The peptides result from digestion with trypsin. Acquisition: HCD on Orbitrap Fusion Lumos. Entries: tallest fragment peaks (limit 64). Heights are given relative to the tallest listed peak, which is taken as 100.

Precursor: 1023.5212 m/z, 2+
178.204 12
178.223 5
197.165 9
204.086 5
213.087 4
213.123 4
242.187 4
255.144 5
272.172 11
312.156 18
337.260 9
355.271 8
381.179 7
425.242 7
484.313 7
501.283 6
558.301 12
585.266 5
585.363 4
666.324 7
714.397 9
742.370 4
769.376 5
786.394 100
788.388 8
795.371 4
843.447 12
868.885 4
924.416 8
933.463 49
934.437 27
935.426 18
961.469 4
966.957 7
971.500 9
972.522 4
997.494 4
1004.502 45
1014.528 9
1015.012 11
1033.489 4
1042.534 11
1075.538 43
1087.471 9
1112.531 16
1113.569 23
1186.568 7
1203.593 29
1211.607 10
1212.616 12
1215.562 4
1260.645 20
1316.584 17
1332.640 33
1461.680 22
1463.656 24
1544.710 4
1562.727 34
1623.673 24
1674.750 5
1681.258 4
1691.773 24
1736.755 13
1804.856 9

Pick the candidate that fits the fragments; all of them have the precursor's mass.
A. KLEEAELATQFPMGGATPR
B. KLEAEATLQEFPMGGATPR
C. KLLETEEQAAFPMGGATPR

Option C: KLLETEEQAAFPMGGATPR. Matching b and y ions: 9 for A, 9 for B and 21 for C.

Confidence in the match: high, 99%
Peak assignments:
mz,ion
272.172,y(2)
501.283,y(5)
558.301,y(6)
786.394,y(8)
933.463,y(9)
1004.502,y(10)
1075.538,y(11)
1203.593,y(12)
1332.640,y(13)
1461.680,y(14)
1562.727,y(15)
1691.773,y(16)
1804.856,y(17)
242.187,b(2)
355.271,b(3)
484.313,b(4)
585.363,b(5)
843.447,b(7)
971.500,b(8)
1042.534,b(9)
1260.645,b(11)
255.144,y(2)-NH3
1186.568,y(12)-NH3
1544.710,y(15)-H2O
1674.750,y(16)-NH3
337.260,b(3)-H2O
1015.012,precursor-NH3 2+